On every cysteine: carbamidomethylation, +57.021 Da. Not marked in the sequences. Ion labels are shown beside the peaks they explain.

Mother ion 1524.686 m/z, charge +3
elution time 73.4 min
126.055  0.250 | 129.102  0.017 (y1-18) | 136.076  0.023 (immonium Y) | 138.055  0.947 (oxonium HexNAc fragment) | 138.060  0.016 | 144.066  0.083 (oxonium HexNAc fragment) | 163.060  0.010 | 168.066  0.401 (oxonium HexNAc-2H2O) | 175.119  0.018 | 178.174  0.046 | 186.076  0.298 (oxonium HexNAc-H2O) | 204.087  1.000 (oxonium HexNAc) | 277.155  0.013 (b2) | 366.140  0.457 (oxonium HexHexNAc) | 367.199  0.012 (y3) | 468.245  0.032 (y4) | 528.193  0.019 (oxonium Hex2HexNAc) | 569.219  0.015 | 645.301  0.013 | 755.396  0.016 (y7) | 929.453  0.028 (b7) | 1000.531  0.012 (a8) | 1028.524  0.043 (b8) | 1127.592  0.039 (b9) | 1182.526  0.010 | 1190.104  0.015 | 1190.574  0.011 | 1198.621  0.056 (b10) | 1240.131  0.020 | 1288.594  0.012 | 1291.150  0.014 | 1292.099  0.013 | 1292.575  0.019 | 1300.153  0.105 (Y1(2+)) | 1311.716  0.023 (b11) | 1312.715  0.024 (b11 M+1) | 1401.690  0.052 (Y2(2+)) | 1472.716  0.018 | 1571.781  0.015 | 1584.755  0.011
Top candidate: YIITWDHVVALSNESTVTGYK carrying about 2175 Da of N-glycan of unsettled composition, taking the precursor as the M+1 isotope peak
ID confidence: 90%
Alternatives: none in contention
Measured neutral mass: 4571.036 Da

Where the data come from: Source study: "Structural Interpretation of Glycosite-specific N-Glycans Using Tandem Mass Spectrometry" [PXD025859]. Proteins reduced (DTT), alkylated (iodoacetamide), trypsin digested twice, desalted on C18/HLB; intact glycopeptides enriched by Oasis MAX and/or ZIC-HILIC in different orders; some treated with exoglycosidases; LC-MS/MS on Orbitrap Fusion Lumos with stepped collision energy. Experimental condition: organism: Mus musculus; material: brain; treatment: sialidase. Peptides were generated by digestion with trypsin. Acquired on Orbitrap Fusion Lumos with HCD.